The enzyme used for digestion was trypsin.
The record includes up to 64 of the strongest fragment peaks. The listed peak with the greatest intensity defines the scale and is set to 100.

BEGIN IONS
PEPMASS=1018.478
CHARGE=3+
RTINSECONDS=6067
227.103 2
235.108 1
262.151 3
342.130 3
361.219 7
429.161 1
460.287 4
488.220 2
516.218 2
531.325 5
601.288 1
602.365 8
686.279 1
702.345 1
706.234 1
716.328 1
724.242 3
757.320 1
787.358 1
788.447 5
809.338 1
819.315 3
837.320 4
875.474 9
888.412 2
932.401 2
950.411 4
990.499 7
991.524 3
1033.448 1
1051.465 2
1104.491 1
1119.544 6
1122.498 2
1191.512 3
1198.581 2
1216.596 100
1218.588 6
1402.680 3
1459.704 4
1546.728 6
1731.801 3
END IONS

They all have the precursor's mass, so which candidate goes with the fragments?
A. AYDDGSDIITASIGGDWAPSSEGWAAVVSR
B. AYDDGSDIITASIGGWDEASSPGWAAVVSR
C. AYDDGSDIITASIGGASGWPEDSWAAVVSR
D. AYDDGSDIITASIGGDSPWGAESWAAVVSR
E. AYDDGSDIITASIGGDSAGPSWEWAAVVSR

C fits best.

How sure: firm, 99%
Marked peaks:
PE internal	227.103
b2	235.108
y2	262.151
PED internal	342.130
y3	361.219
PEDS internal	429.161
y4	460.287
y5	531.325
y6	602.365
PEDSWA internal	686.279
b7-H2O	706.234
b7	724.242
y7	788.447
b8-H2O	819.315
b8	837.320
y8	875.474
b9-H2O	932.401
b9	950.411
y9	990.499
b10-H2O	1033.448
b10	1051.465
b11-H2O	1104.491
y10	1119.544
b11	1122.498
b12-H2O	1191.512
y11-H2O	1198.581
y11	1216.596
y12	1402.680
y13	1459.704
y14	1546.728
y17	1731.801